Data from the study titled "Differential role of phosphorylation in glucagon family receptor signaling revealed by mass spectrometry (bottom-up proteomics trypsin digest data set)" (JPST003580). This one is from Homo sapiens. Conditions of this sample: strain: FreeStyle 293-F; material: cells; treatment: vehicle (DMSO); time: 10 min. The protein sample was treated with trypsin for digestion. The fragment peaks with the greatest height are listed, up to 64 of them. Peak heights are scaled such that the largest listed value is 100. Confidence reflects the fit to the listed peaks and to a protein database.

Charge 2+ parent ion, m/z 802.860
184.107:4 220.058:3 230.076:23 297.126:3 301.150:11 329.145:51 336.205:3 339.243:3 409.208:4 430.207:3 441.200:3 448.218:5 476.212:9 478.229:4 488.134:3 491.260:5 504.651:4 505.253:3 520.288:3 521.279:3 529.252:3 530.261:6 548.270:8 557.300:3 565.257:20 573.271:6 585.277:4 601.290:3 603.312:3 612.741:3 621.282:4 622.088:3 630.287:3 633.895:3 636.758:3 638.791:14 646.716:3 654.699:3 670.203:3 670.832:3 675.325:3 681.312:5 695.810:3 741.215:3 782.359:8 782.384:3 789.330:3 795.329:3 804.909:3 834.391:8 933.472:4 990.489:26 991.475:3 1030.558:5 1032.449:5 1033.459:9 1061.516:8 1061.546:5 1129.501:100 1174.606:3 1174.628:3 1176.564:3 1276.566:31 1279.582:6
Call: [Carbamidomethyl]-GDVFPSYTC[Carbamidomethyl]TC[Carbamidomethyl]LK - likely, 75%
Neutral mass: 1603.705 Da
Assignments:
184.107 4 n/a
220.058 3 n/a
230.076 23 b2
297.126 3 n/a
301.150 11 a3
329.145 51 b3
336.205 3 n/a
339.243 3 n/a
409.208 4 n/a
430.207 3 n/a
441.200 3 n/a
448.218 5 a4
476.212 9 b4
478.229 4 n/a
488.134 3 n/a
491.260 5 n/a
504.651 4 n/a
505.253 3 n/a
520.288 3 n/a
521.279 3 y4
529.252 3 n/a
530.261 6 n/a
548.270 8 n/a
557.300 3 n/a
565.257 20 y9 2+
573.271 6 b5
585.277 4 n/a
601.290 3 n/a
603.312 3 n/a
612.741 3 n/a
621.282 4 n/a
622.088 3 n/a
630.287 3 y10-NH3 2+
633.895 3 n/a
636.758 3 n/a
638.791 14 y10 2+
646.716 3 n/a
654.699 3 n/a
670.203 3 n/a
670.832 3 n/a
675.325 3 n/a
681.312 5 y5
695.810 3 n/a
741.215 3 n/a
782.359 8 y6
782.384 3 n/a
789.330 3 n/a
795.329 3 n/a
804.909 3 n/a
834.391 8 n/a
933.472 4 n/a
990.489 26 n/a
991.475 3 n/a
1030.558 5 n/a
1032.449 5 y8
1033.459 9 n/a
1061.516 8 n/a
1061.546 5 n/a
1129.501 100 y9
1174.606 3 n/a
1174.628 3 n/a
1176.564 3 n/a
1276.566 31 y10
1279.582 6 n/a